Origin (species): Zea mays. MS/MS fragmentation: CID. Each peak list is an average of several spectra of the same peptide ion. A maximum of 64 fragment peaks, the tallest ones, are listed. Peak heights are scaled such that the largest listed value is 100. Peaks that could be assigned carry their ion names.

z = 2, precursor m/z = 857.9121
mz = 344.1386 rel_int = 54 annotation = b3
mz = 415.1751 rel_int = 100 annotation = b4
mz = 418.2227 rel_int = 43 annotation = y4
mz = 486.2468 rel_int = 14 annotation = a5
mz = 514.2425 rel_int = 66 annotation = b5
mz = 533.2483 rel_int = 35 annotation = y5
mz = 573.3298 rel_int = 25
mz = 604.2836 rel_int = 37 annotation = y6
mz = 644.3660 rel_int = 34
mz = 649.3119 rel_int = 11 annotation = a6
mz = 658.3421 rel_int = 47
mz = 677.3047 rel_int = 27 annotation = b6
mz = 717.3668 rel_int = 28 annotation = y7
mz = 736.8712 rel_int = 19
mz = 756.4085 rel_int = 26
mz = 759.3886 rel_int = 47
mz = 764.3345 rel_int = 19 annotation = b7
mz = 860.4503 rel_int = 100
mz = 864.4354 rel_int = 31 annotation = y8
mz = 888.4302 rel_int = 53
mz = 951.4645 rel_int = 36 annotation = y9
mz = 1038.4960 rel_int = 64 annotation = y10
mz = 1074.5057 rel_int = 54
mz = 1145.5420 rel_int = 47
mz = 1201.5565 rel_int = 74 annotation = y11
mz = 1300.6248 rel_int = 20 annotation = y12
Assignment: DDLAVYSSFLADPSSK
Probability: 99%
Calculated monoisotopic mass: 1713.8097 Da
Explained intensity: 59%
Backbone bonds with an ion: 10 of 15